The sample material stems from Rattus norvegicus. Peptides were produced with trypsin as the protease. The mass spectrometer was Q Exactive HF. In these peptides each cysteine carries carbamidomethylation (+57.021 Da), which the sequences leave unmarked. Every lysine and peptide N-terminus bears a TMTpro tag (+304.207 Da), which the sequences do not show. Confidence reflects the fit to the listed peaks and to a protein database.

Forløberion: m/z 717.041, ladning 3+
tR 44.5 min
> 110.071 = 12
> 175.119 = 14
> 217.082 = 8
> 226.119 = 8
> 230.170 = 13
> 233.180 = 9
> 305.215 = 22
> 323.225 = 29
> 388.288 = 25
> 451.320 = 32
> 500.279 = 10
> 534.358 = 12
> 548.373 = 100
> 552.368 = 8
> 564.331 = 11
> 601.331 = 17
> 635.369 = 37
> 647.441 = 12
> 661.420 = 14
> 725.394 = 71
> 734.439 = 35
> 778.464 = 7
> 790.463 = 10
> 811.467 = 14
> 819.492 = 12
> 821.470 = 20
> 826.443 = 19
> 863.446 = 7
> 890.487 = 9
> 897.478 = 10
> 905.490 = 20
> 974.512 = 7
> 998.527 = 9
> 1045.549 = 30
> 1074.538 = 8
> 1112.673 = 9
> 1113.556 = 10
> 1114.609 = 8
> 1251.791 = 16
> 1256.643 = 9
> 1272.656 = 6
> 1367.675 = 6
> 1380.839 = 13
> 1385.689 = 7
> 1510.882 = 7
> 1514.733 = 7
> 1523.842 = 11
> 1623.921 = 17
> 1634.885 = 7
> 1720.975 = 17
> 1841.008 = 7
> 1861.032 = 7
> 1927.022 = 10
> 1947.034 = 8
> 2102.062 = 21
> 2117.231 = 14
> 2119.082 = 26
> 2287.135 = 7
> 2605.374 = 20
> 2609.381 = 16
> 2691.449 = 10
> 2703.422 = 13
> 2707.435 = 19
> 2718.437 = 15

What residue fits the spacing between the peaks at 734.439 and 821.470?
With a residue mass of 87.032, serine (S) matches the gap of 87.031.

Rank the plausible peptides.
  STAAVSSQDTATPGAPLDR - 0.99

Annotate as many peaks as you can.
725.394 → y7
635.369 → b4
734.439 → b5
305.215 → tag ion
821.470 → b6
826.443 → y8
175.119 → y1
564.331 → b3
500.279 → y4
1113.556 → y11
897.478 → y9
890.487 → b7-18
998.527 → y10
226.119 → internal PGA
1514.733 → y15

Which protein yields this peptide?
Regulating synaptic membrane exocytosis 1 (Rims1, A0A0G2KAV8), residues 246 to 264.